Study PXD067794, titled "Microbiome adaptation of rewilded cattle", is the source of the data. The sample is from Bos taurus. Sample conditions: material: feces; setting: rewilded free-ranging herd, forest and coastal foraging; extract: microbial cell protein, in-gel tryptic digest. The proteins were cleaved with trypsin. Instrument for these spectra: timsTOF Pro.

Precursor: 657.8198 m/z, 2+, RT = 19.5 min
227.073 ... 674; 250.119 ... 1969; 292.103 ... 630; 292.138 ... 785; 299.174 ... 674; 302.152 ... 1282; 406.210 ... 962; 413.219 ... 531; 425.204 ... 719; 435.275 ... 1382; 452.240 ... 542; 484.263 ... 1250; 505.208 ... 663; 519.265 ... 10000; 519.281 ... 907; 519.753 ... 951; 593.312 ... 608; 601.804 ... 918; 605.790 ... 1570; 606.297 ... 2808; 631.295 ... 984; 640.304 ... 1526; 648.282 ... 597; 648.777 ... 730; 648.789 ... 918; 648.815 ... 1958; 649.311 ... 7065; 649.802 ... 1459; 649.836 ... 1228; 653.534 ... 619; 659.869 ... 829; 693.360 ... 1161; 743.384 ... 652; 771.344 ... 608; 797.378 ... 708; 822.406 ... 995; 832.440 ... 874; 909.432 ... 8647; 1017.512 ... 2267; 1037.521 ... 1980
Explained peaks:
435.275,y3 +FIR
693.360,y5 +EE
822.406,y6 +E
909.432,y7 +S
1037.521,y8 +K
519.265,y8 2+
406.210,b3 +NYK
505.208,b8-H2O 2+
250.119,a2
648.815,precursor-H2O 2+
649.311,precursor-NH3 2+
Top candidate: NYKSEEEFIR
Confidence in the match: firm
Elemental formula: C58H87N15O20; Theoretical neutral mass: 1313.6252 Da; Matched intensity: 56%; Bonds covered: 5 of 9; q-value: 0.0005; Order not fixed by the main ion series: N1-Y2, F8-R10